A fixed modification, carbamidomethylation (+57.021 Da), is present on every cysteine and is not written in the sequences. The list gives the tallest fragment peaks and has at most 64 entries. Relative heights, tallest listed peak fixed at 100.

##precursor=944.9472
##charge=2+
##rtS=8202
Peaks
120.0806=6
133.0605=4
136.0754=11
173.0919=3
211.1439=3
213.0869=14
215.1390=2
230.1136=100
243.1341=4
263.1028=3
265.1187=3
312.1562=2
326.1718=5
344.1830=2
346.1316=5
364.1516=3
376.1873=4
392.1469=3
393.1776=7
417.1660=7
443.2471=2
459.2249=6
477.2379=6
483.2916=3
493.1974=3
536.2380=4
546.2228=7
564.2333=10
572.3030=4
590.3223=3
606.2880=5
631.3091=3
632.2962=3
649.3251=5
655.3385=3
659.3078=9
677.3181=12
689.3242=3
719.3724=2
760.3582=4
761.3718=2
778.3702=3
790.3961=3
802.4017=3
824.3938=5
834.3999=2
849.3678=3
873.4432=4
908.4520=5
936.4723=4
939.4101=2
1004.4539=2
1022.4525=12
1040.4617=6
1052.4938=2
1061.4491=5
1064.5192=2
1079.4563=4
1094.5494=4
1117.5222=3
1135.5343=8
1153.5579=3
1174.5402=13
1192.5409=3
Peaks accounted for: 133.0605 -> y(1), 230.1136 -> y(2), 393.1776 -> y(3), 173.0919 -> b(2), 417.1660 -> b(4), 564.2333 -> b(5), 677.3181 -> b(6), 824.3938 -> b(7), 939.4101 -> b(8), 1040.4617 -> b(9), 1153.5579 -> b(10), 213.0869 -> y(2)-17, 546.2228 -> b(5)-18, 659.3078 -> b(6)-18, 1022.4525 -> b(9)-18, 1135.5343 -> b(10)-18, 536.2380 -> a(5), 649.3251 -> a(6), 215.1390 -> internal-TI, 243.1341 -> internal-LE, 263.1028 -> internal-DF, 265.1187 -> internal-TY, 326.1718 -> internal-LET-18, 344.1830 -> internal-LET, 364.1516 -> internal-FDT, 376.1873 -> internal-DFI, 392.1469 -> internal-EDF, 477.2379 -> internal-IFDT, 493.1974 -> internal-TEDF, 120.0806 -> imm. F, 136.0754 -> imm. Y
Interpretation: ATEDFIFDTILETYPN
P(correct): 99%
Other possibilities: none
PTMs: none; Elemental formula: C87H125N17O30; Monoisotopic mass: 1887.8778 Da; Precursor error: +1.1 ppm; Explained intensity: 70%; Cleavages seen: 11 of 15; Cleavage: one end was not made by the enzyme; Order not shown by the fragments: A1-T2, E3-D4, L11-T13

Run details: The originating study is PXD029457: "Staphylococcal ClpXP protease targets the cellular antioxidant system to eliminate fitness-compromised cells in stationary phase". Taxonomy: Staphylococcus aureus. For digestion, trypsin was used. These spectra were measured on Orbitrap Fusion Lumos.